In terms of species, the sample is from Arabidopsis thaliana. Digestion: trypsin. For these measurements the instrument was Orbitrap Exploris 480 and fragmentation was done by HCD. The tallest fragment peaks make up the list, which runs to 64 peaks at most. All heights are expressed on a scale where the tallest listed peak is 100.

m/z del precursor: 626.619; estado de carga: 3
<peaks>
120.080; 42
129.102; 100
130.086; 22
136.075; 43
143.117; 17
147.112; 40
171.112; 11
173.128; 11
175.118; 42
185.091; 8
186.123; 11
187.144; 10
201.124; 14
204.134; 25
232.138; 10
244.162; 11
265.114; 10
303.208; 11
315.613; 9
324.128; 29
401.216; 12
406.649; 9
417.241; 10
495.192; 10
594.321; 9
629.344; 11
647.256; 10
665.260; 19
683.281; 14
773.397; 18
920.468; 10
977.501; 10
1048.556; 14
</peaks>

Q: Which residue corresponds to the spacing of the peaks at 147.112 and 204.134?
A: The gap amounts to 57.022; the matching residue is glycine (G) at residue mass 57.021.

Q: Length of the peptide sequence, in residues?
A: Number of residues: 18.

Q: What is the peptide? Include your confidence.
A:
1. HGENGSTM[Oxidation]AGFDIQNVGK (near certain, 99%)

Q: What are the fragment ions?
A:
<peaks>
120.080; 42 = immonium F
129.102; 100 = y1-H2O
130.086; 22 = y1-NH3
136.075; 43 = unassigned
143.117; 17 = unassigned
147.112; 40 = y1
171.112; 11 = unassigned
173.128; 11 = unassigned
175.118; 42 = unassigned
185.091; 8 = unassigned
186.123; 11 = y2-H2O
187.144; 10 = unassigned
201.124; 14 = unassigned
204.134; 25 = y2
232.138; 10 = unassigned
244.162; 11 = unassigned
265.114; 10 = unassigned
303.208; 11 = y3
315.613; 9 = unassigned
324.128; 29 = b3
401.216; 12 = unassigned
406.649; 9 = b8-H2O^2
417.241; 10 = y4
495.192; 10 = b5
594.321; 9 = unassigned
629.344; 11 = unassigned
647.256; 10 = unassigned
665.260; 19 = b7-H2O
683.281; 14 = b7
773.397; 18 = unassigned
920.468; 10 = y8
977.501; 10 = y9
1048.556; 14 = y10
</peaks>

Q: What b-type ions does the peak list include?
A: b3, b5 and b7.